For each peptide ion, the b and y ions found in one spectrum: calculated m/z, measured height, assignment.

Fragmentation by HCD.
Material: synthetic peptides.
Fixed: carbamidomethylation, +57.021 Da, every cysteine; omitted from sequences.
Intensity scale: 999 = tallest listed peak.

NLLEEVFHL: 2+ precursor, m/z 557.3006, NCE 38
```text
mz:132.102 int:20 [y1]
mz:228.134 int:310 [b2]
mz:269.161 int:999 [y2]
mz:341.218 int:130 [b3]
mz:416.229 int:310 [y3]
mz:515.298 int:100 [y4]
mz:644.340 int:90 [y5]
mz:773.383 int:190 [y6]
mz:886.467 int:150 [y7]
```

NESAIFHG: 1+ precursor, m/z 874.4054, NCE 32
```text
mz:213.098 int:999 [y2]
mz:244.093 int:320 [b2]
mz:331.125 int:130 [b3]
mz:360.167 int:779 [y3]
mz:402.162 int:500 [b4]
mz:473.251 int:150 [y4]
mz:515.246 int:250 [b5]
mz:544.288 int:100 [y5]
mz:631.320 int:130 [y6]
mz:662.314 int:110 [b6]
mz:799.373 int:150 [b7]
```

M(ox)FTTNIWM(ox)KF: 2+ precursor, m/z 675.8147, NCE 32
```text
mz:166.086 int:500 [y1]
mz:294.181 int:869 [y2]
mz:295.111 int:999 [b2]
mz:396.159 int:340 [b3]
mz:441.217 int:539 [y3]
mz:602.297 int:130 [y9^2]
mz:611.249 int:100 [b5]
mz:627.296 int:769 [y4]
mz:724.333 int:220 [b6]
mz:740.380 int:160 [y5]
mz:854.423 int:200 [y6]
mz:955.471 int:360 [y7]
mz:1056.518 int:599 [y8]
mz:1203.587 int:90 [y9]
```

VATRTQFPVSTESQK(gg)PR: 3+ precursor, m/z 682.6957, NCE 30
```text
mz:171.113 int:40 [b2]
mz:175.119 int:30 [y1]
mz:272.172 int:260 [y2]
mz:329.188 int:80 [b6^2]
mz:365.204 int:40 [y5^2]
mz:402.722 int:160 [b7^2]
mz:451.248 int:310 [b8^2]
mz:480.249 int:30 [y7^2]
mz:500.782 int:60 [b9^2]
mz:514.310 int:150 [y3]
mz:523.765 int:50 [y8^2]
mz:544.298 int:40 [b10^2]
mz:621.826 int:130 [y10^2]
mz:642.368 int:150 [y4]
mz:657.368 int:270 [b6]
mz:729.400 int:629 [y5]
mz:804.436 int:999 [b7]
mz:858.443 int:330 [y6]
mz:887.963 int:60 [y14^2]
mz:901.489 int:30 [b8]
mz:938.487 int:80 [y15^2]
mz:959.490 int:280 [y7]
mz:974.006 int:90 [y16^2]
mz:1000.557 int:280 [b9]
mz:1046.522 int:859 [y8]
mz:1087.589 int:100 [b10]
mz:1145.591 int:150 [y9]
mz:1242.644 int:90 [y10]
```

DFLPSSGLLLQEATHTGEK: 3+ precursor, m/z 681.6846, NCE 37
```text
mz:147.113 int:50 [y1]
mz:263.103 int:999 [b2]
mz:276.155 int:20 [y2]
mz:333.177 int:110 [y3]
mz:376.187 int:40 [b3]
mz:434.225 int:210 [y4]
mz:557.280 int:30 [y10^2]
mz:571.283 int:190 [y5]
mz:613.822 int:20 [y11^2]
mz:672.331 int:170 [y6]
mz:698.875 int:10 [y13^2]
mz:742.391 int:30 [y14^2]
mz:743.368 int:210 [y7]
mz:785.907 int:40 [y15^2]
mz:834.434 int:140 [y16^2]
mz:872.411 int:220 [y8]
mz:890.976 int:20 [y17^2]
mz:1000.469 int:220 [y9]
mz:1113.553 int:310 [y10]
mz:1226.638 int:170 [y11]
mz:1339.722 int:20 [y12]
mz:1396.743 int:30 [y13]
mz:1483.775 int:30 [y14]
mz:1570.807 int:30 [y15]
```

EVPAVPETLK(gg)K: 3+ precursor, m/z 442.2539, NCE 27
```text
mz:147.113 int:130 [y1]
mz:229.118 int:170 [b2]
mz:302.195 int:40 [y4^2]
mz:389.251 int:180 [y2]
mz:397.208 int:70 [b4]
mz:415.243 int:579 [y6^2]
mz:464.777 int:90 [y7^2]
mz:496.277 int:100 [b5]
mz:502.335 int:120 [y3]
mz:548.822 int:280 [y9^2]
mz:603.382 int:220 [y4]
mz:732.425 int:100 [y5]
mz:829.478 int:999 [y6]
mz:928.546 int:70 [y7]
mz:999.583 int:40 [y8]
```

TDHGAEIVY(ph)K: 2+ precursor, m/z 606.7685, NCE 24
```text
mz:147.113 int:50 [y1]
mz:217.082 int:20 [b2]
mz:354.141 int:210 [b3]
mz:390.142 int:200 [y2]
mz:411.162 int:40 [b4]
mz:482.199 int:60 [b5]
mz:489.211 int:90 [y3]
mz:498.731 int:999 [y8^2]
mz:533.716 int:10 [b9^2]
mz:556.245 int:120 [y9^2]
mz:602.295 int:70 [y4]
mz:611.242 int:80 [b6]
mz:724.326 int:80 [b7]
mz:731.338 int:60 [y5]
mz:802.375 int:80 [y6]
mz:823.394 int:120 [b8]
mz:859.396 int:370 [y7]
mz:996.455 int:30 [y8]
mz:1066.424 int:60 [b9]
```

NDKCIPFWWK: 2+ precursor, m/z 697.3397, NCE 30
```text
mz:147.113 int:220 [y1]
mz:230.077 int:100 [b2]
mz:333.192 int:390 [y2]
mz:358.172 int:90 [b3]
mz:518.203 int:270 [b4]
mz:519.271 int:180 [y3]
mz:531.247 int:30 [b8^2]
mz:582.805 int:320 [y8^2]
mz:631.287 int:290 [b5]
mz:640.318 int:110 [y9^2]
mz:666.340 int:70 [y4]
mz:763.393 int:999 [y5]
mz:875.408 int:110 [b7]
mz:876.477 int:220 [y6]
mz:1036.507 int:460 [y7]
mz:1061.487 int:140 [b8]
mz:1164.602 int:80 [y8]
mz:1247.567 int:30 [b9]
```

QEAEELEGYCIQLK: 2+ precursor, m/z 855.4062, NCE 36
```text
mz:147.113 int:362 [y1]
mz:258.108 int:787 [b2]
mz:260.197 int:500 [y2]
mz:329.146 int:500 [b3]
mz:388.255 int:662 [y3]
mz:458.188 int:125 [b4]
mz:501.340 int:512 [y4]
mz:587.231 int:125 [b5]
mz:661.370 int:599 [y5]
mz:700.315 int:25 [b6]
mz:824.433 int:237 [y6]
mz:829.357 int:25 [b7]
mz:881.455 int:999 [y7]
mz:886.379 int:25 [b8]
mz:1010.498 int:662 [y8]
mz:1123.582 int:387 [y9]
mz:1252.624 int:162 [y10]
mz:1381.667 int:100 [y11]
mz:1452.704 int:137 [y12]
```

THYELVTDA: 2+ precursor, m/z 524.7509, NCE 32
```text
mz:205.082 int:500 [y2]
mz:239.114 int:440 [b2]
mz:306.130 int:200 [y3]
mz:402.177 int:290 [b3]
mz:531.220 int:599 [b4]
mz:644.304 int:999 [b5]
mz:743.372 int:360 [b6]
mz:844.420 int:50 [b7]
```

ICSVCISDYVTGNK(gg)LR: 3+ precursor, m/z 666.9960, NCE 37
```text
mz:175.119 int:320 [y1]
mz:274.122 int:180 [b2]
mz:288.203 int:130 [y2]
mz:361.154 int:120 [b3]
mz:401.730 int:40 [y6^2]
mz:460.222 int:40 [b4]
mz:530.341 int:90 [y3]
mz:620.253 int:90 [b5]
mz:644.384 int:70 [y4]
mz:701.405 int:460 [y5]
mz:802.453 int:999 [y6]
mz:901.521 int:250 [y7]
mz:935.396 int:50 [b8]
mz:1064.585 int:150 [y8]
mz:1179.612 int:110 [y9]
mz:1266.644 int:240 [y10]
```

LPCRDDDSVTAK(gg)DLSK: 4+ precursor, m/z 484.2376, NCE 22
```text
mz:147.113 int:50 [y1]
mz:211.144 int:20 [b2]
mz:234.145 int:130 [y2]
mz:347.229 int:70 [y3]
mz:352.701 int:70 [y5^2]
mz:388.219 int:70 [y6^2]
mz:436.682 int:40 [b7^2]
mz:438.743 int:130 [y7^2]
mz:462.256 int:200 [y4]
mz:491.565 int:80 [b12^3]
mz:529.732 int:100 [b9^2]
mz:529.907 int:70 [b13^3]
mz:531.793 int:10 [y9^2]
mz:567.602 int:40 [b14^3]
mz:575.269 int:110 [y14^3]
mz:580.256 int:80 [b10^2]
mz:596.612 int:30 [b15^3]
mz:607.620 int:999 [y15^3]
mz:615.775 int:40 [b11^2]
mz:704.394 int:140 [y5]
mz:775.431 int:140 [y6]
mz:794.357 int:40 [b13^2]
mz:876.479 int:150 [y7]
mz:959.389 int:50 [b8]
mz:1058.457 int:30 [b9]
```

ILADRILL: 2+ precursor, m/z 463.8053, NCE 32
```text
mz:132.102 int:30 [y1]
mz:227.175 int:110 [b2]
mz:245.186 int:20 [y2]
mz:514.371 int:80 [y4]
mz:569.341 int:100 [b5]
mz:629.398 int:80 [y5]
mz:682.425 int:70 [b6]
mz:700.435 int:999 [y6]
mz:795.509 int:30 [b7]
mz:813.519 int:380 [y7]
```

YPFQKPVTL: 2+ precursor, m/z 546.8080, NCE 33
```text
mz:132.102 int:240 [y1]
mz:233.150 int:719 [y2]
mz:261.123 int:320 [b2]
mz:381.203 int:20 [b6^2]
mz:408.192 int:70 [b3]
mz:429.271 int:529 [y4]
mz:430.737 int:40 [b7^2]
mz:465.276 int:999 [y8^2]
mz:481.261 int:40 [b8^2]
mz:536.250 int:110 [b4]
mz:557.366 int:390 [y5]
mz:664.345 int:170 [b5]
mz:685.424 int:330 [y6]
mz:761.398 int:50 [b6]
mz:832.493 int:569 [y7]
mz:860.466 int:180 [b7]
mz:929.545 int:190 [y8]
mz:961.514 int:40 [b8]
```